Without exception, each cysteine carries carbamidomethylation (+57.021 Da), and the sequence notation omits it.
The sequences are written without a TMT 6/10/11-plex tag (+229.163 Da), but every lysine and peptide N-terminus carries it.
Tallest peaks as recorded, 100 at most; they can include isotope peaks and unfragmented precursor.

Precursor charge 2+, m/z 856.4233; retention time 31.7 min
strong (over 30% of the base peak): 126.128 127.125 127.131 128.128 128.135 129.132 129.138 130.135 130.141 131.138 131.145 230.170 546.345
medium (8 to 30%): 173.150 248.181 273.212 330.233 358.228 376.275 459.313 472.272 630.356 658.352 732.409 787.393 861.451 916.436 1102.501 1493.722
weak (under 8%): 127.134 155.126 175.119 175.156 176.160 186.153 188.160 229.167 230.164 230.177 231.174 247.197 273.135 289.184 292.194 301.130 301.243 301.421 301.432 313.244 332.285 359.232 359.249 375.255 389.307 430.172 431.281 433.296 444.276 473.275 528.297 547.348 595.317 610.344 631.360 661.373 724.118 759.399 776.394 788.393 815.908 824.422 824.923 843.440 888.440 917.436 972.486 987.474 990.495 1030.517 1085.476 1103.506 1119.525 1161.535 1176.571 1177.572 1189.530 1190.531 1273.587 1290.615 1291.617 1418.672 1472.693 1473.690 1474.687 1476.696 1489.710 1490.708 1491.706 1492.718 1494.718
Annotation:
  376.275 y1
  610.344 y3
  358.228 b1
  472.272 b2
  658.352 b3
  787.393 b4
  916.436 b5
  987.474 b6
  1102.501 b7
  1189.530 b8
  359.249 y1-NH3
  459.313 y2-CH4SO
  546.345 y3-CH4SO
  661.373 y4-CH4SO
  732.409 y5-CH4SO
  861.451 y6-CH4SO
  990.495 y7-CH4SO
  1176.571 y8-CH4SO
  1290.615 y9-CH4SO
  1085.476 b7-NH3
  330.233 a1
  444.276 a2
  630.356 a3
  759.399 a4
  888.440 a5
  1161.535 a8
  824.422 prec-CH4SO 2+
  430.172 internal-NWE
  230.170 whole tag
  126.128 reporter ion
  127.125 reporter ion
  127.131 reporter ion
  127.134 reporter ion
  128.128 reporter ion
  128.135 reporter ion
  129.132 reporter ion
  129.138 reporter ion
  130.135 reporter ion
  130.141 reporter ion
  131.138 reporter ion
  131.145 reporter ion
  231.174 whole tag M+1
  359.232 b1 M+1
  473.275 b2 M+1
  547.348 y3-CH4SO M+1
  631.360 a3 M+1
  788.393 b4 M+1
  824.923 prec-CH4SO 2+ M+1
  917.436 b5 M+1
  1103.506 b7 M+1
  1177.572 y8-CH4SO M+1
  1190.531 b8 M+1
  1291.617 y9-CH4SO M+1
Peptide: QNWEEADSM(ox)K [secure, 99%]
PTMs: oxidation on M9 | Chemical formula: C67[13C]8H116N16[15N]2O25S | Share of listed intensity explained: 87% | Backbone bonds with an ion: 9 of 9 | Protein: TNF receptor-associated factor 3 (Traf3, Q60803) | Protein's organism: Mus musculus | Neutral mass: 1710.832 Da | Residues whose order the peaks leave open: none

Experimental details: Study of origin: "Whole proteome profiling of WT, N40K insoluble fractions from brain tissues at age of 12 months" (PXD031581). Species of origin: Mus musculus. Sample details: run type: fraction series; material: hippocampus; time: 12 months of age; extract: RIPA-insoluble fraction (8 M urea, 2% SDS); tmt mix: wild type and N40K transgenic; fraction: 30. Digestion was done with trypsin. Acquired on Q Exactive HF with HCD.